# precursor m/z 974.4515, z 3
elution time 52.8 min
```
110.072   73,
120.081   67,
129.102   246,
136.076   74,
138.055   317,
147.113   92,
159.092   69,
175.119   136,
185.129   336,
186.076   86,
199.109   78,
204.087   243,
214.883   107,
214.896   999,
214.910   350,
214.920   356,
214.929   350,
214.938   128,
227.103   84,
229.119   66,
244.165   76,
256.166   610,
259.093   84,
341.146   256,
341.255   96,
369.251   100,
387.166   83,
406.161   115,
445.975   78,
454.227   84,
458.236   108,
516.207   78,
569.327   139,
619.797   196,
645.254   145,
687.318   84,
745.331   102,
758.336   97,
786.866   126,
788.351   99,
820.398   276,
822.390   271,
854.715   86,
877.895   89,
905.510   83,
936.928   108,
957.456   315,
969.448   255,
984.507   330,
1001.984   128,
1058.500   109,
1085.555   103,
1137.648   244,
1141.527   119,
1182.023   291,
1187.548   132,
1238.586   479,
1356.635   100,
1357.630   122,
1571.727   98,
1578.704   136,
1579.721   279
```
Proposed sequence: [Gln->pyro-Glu]-QQFEELYKTEAPTWETHGNLMTER 99%
Modifications: cyclisation to pyroglutamate on the N-terminus
Error: -0.4 ppm
Intensity explained: 18%
Backbone bonds with an ion: 12 of 23
Protein match: Nucleoporin NUP188 (NUP188, Q5SRE5)
Residues whose order the peaks leave open: Q1-F3, Y7-K8, T9-A11, P12-T13, G18-E23
What each peak is: 110.072 (imm. H); 120.081 (imm. F); 136.076 (imm. Y); 159.092 (imm. W); 175.119 (y1); 387.166 (b3); 516.207 (b4); 645.254 (b5); 687.318 (y11 2+); 758.336 (b6); 820.398 (y7); 877.895 (y15-NH3 2+); 936.928 (y16 2+); 957.456 (y8); 1058.500 (y9); 1187.548 (y10); 1571.727 (y13)

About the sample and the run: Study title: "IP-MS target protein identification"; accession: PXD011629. The sample: material: SDS-PAGE gel band of immunoprecipitate; treatment: immunoprecipitation with monoclonal antibody; extract: antibody pull-down, in-gel digest. The digestion used trypsin. Fragmentation type: HCD.